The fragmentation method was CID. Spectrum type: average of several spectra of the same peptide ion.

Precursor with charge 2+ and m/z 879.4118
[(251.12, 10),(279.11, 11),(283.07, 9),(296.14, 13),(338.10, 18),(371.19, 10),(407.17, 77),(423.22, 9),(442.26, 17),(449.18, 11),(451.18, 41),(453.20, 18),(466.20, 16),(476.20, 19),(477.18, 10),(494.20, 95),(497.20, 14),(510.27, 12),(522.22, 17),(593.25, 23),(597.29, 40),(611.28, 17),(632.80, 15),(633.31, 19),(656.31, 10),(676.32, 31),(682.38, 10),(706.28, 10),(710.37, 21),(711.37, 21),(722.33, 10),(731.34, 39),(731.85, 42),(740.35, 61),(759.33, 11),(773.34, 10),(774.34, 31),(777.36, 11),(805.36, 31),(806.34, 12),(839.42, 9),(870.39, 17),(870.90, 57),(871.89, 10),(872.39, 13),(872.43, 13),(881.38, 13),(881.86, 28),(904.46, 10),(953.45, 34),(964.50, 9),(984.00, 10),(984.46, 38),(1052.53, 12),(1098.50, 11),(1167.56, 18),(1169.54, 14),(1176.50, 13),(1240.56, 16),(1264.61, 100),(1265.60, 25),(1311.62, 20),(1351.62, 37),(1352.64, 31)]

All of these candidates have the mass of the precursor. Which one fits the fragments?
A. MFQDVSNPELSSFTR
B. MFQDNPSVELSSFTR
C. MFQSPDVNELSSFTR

MFQSPDVNELSSFTR, choice C.

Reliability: almost certain
Annotation: y3 +FTR = 423.22, y4 +S = 510.27, y5 +S = 597.29, y6 +L = 710.37, y7 +E = 839.42, y8 +N = 953.45, y9 +V = 1052.53, y10 +D = 1167.56, y11 +P = 1264.61, y11^2 = 632.80, y12 +S = 1351.62, y12^2 = 676.32, y13^2 +Q = 740.35, b2 +MF = 279.11, b3 +Q = 407.17, b4 +S = 494.20, b6 +PD = 706.28, b7 +V = 805.36, y13-H2O^2 = 731.34, y13-NH3^2 = 731.85, b4-H2O = 476.20, b4-NH3 = 477.18, a2 = 251.12, a7 = 777.36, parent-H2O^2 = 870.39, parent-NH3^2 = 870.90, y11^2 M+1 = 633.31, y11 M+1 = 1265.60, y12 M+1 = 1352.64